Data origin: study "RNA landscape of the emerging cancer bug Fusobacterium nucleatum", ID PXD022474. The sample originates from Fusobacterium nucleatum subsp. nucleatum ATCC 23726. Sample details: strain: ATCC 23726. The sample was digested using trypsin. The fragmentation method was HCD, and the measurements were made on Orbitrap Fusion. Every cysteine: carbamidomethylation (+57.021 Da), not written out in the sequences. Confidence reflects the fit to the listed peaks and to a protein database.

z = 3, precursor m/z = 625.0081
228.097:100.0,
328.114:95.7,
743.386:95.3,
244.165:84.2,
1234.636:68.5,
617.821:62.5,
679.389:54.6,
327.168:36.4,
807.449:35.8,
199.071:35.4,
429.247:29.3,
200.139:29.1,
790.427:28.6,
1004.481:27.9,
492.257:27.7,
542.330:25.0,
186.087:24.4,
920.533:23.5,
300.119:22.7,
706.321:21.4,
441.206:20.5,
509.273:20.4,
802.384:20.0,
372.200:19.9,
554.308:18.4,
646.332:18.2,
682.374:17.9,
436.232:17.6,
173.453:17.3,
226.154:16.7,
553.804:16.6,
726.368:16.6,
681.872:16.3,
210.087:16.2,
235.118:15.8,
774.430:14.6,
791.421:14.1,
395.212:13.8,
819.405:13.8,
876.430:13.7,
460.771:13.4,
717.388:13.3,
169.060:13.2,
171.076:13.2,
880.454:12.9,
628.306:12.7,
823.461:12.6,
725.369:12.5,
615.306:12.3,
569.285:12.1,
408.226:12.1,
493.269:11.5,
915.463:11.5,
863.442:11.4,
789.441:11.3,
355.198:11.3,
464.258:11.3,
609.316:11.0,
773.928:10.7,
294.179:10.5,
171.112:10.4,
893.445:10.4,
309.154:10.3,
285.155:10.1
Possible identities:
1. (+42.01)-GQVLAKPGSIHPHTNFK	80%
Precursor neutral mass: 1872.002 Da
Identified fragments: [(200.139, "AK internal"), (210.087, "b2-H2O"), (226.154, "KP internal"), (228.097, "b2"), (235.118, "HP internal"), (294.179, "y2"), (309.154, "b3-H2O"), (327.168, "b3"), (355.198, "PGSI internal"), (372.200, "y6++"), (408.226, "y3"), (492.257, "PGSIH internal"), (493.269, "b5-H2O"), (509.273, "y4"), (569.285, "y10++"), (609.316, "y11-NH3++"), (617.821, "y11++"), (646.332, "y5"), (681.872, "y12++"), (682.374, "y12++ isotope"), (717.388, "y13++"), (725.369, "y6-H2O"), (726.368, "y6-NH3"), (743.386, "y6"), (773.928, "y14++"), (774.430, "y14++ isotope"), (790.427, "b15++"), (823.461, "y15++"), (880.454, "y7"), (1234.636, "y11")]